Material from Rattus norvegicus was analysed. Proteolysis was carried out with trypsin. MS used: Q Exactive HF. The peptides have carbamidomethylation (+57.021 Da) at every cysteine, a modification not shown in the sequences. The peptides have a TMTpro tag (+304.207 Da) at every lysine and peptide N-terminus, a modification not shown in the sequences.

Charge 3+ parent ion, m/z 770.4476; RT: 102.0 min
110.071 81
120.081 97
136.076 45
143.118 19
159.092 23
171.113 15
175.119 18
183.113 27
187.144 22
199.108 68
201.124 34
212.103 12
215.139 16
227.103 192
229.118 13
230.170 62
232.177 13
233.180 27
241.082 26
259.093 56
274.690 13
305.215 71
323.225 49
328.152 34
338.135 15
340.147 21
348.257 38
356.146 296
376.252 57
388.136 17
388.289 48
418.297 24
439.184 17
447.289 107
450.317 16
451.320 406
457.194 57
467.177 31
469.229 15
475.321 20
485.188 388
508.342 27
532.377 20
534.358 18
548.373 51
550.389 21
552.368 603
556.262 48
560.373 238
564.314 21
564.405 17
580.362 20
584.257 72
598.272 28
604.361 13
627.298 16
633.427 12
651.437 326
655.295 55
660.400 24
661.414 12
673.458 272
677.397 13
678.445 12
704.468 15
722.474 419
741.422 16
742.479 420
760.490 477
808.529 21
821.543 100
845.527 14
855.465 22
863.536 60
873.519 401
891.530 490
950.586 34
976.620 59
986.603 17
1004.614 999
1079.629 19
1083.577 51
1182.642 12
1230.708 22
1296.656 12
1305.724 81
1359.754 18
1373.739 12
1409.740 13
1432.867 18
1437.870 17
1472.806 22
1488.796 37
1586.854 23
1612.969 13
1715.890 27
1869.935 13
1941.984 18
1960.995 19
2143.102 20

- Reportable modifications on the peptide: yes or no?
  Modifications to report: none.

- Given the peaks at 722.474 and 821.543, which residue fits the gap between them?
  Here the gap is 99.069, a match for valine (V) with its residue mass of 99.068.

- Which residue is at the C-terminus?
  K = lysine.

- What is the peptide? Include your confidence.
  AAILSMLPEEEVAVTK
Est. probability: 99%

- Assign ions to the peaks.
  143.118 is int. VA-CO | 171.113 is int. VA | 183.113 is int. LS-H2O | 199.108 is int. PE-CO | 201.124 is int. LS | 227.103 is int. PE | 229.118 is int. EV | 241.082 is int. EE-H2O | 259.093 is int. EE | 305.215 is whole tag | 338.135 is int. PEE-H2O | 348.257 is a1 | 356.146 is int. PEE | 376.252 is b1 | 388.136 is int. EEE | 447.289 is b2 | 451.320 is y1 | 469.229 is int. LPEE | 485.188 is int. PEEE | 532.377 is a3 | 534.358 is y2-H2O | 552.368 is y2 | 560.373 is b3 | 584.257 is int. PEEEV | 633.427 is y3-H2O | 651.437 is y3 | 655.295 is int. PEEEVA | 673.458 is b4 | 704.468 is y4-H2O | 722.474 is y4 | 742.479 is b5-H2O | 760.490 is b5 | 821.543 is y5 | 863.536 is a6 | 873.519 is b6-H2O | 891.530 is b6 | 950.586 is y6 | 976.620 is a7 | 986.603 is b7-H2O | 1004.614 is b7 | 1079.629 is y7 | 1230.708 is b9 | 1305.724 is y9 | 1359.754 is b10 | 1488.796 is b11

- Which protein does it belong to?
  Tetratricopeptide repeat protein 39B (Ttc39b, D3ZC96), residues 408 to 423.